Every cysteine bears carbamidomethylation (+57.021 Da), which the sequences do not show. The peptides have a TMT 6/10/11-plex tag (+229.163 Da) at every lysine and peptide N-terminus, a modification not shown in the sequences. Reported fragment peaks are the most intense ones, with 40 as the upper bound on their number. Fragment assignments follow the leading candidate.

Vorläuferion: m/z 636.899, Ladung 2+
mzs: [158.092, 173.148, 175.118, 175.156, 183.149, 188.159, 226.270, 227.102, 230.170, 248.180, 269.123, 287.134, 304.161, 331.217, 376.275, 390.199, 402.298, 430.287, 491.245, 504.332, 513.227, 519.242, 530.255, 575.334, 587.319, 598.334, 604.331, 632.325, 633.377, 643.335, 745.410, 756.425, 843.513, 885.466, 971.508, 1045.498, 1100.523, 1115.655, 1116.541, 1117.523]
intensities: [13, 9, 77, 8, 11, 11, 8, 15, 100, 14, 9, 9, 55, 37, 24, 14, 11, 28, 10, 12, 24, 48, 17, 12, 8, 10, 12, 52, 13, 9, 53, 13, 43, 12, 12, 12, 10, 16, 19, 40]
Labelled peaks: [(376.275, "y1"), (504.332, "y2"), (633.377, "y3"), (843.513, "y5"), (331.217, "b1"), (430.287, "b2"), (230.170, "cleaved tag")]
Putative peptide: TVPIEQK, 98%
Modifications: only the fixed ones; Molecular formula: C52[13C]8H103N11[15N]2O16; Monoisotopic mass: 1271.7855 Da; Matched intensity: 28%; Backbone bonds with an ion: 5 of 6; Precursor neutral mass: 1271.783 Da

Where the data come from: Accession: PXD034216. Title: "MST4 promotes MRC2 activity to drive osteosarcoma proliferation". This sample is of Homo sapiens origin. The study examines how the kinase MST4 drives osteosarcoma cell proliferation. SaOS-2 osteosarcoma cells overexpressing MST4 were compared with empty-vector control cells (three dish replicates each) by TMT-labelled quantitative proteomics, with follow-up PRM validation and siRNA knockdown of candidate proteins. Digest: trypsin. Acquisition: HCD on Orbitrap Fusion.